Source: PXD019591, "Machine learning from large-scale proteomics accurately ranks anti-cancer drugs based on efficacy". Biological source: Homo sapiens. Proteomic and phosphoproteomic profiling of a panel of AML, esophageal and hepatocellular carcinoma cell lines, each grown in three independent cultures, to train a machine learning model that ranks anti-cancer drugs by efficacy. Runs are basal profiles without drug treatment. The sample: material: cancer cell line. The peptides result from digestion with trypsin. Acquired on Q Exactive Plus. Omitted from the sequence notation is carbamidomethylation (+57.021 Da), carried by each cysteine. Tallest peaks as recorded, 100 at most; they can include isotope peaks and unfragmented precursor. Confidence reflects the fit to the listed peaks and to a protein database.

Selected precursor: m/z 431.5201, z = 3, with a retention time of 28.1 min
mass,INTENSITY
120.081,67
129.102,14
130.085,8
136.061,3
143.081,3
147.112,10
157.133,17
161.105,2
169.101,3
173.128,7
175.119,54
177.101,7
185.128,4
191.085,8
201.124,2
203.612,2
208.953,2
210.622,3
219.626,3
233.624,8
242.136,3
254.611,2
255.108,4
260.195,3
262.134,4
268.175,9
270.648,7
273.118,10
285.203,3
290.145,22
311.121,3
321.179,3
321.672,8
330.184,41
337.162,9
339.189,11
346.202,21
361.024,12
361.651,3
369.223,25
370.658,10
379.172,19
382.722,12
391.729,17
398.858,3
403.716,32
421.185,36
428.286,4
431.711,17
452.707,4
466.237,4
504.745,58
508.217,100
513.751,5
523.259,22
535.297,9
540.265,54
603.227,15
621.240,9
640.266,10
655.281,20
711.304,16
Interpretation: KRS[+79.9663]EGFSMDR
P(correct): 0.99
Chemical formula: C49H82N17O20PS; Theoretical neutral mass: 1291.5380 Da; Mass error: +0.3 ppm; Bonds covered: 6 of 9; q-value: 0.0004; From protein: Hepatoma-derived growth factor-related protein 2 (HDGFL2, Q7Z4V5); Organism: Homo sapiens; Order not shown by the fragments: K1-R2, S3-G5
Labelled peaks:
- imm(F), 120.081
- y1, 175.119
- b4-98^2, 242.136
- y4^2, 254.611
- b2-17, 268.175
- b5-98^2, 270.648
- y2-17, 273.118
- b2, 285.203
- y2, 290.145
- b5-17^2, 311.121
- p-98^3, 398.858
- y3, 421.185
- y4, 508.217
- b5-17, 621.240
- y5, 655.281